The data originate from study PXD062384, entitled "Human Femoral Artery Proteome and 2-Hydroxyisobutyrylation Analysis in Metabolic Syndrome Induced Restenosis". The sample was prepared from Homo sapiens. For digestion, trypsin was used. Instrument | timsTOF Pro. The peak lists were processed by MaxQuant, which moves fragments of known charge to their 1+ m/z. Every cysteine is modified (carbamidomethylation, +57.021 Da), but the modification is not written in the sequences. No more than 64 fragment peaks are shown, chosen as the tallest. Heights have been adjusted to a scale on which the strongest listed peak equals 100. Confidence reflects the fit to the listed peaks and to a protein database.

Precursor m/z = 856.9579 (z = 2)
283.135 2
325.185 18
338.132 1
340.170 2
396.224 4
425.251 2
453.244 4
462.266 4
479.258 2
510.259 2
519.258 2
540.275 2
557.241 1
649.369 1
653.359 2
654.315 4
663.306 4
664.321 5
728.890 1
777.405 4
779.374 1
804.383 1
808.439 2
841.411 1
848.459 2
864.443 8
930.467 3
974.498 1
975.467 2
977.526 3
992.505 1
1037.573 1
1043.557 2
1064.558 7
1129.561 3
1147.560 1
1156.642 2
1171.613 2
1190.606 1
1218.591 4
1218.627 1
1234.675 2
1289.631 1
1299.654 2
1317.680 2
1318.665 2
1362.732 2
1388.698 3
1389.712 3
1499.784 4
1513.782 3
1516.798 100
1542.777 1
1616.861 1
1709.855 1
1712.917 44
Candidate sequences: {"PVPGQGLSLSISDSSIR": "highly likely, 90%"}
Modified residues: none | Calculated monoisotopic mass: 1711.9105 Da | Precursor error: -5.4 ppm | Bond coverage: 10 of 16 | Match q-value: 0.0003 | Protein: Lipopolysaccharide-binding protein (LBP, P18428) | Protein positions: 95-111 | Taxon: Homo sapiens | Measured neutral mass: 1711.901 Da
Matched peaks: 453.244: internal-PGQGL | 462.266: y4 | 479.258: b5 | 519.258: b6-17 | 540.275: internal-PGQGLS | 649.369: b7 | 664.321: y6 | 777.405: y7 | 808.439: y16(2+) | 848.459: precursor-17(2+) | 864.443: y8 | 977.526: y9 | 1064.558: y10 | 1234.675: y12 | 1362.732: y13 | 1499.784: y15-17 | 1516.798: y15 | 1712.917: precursor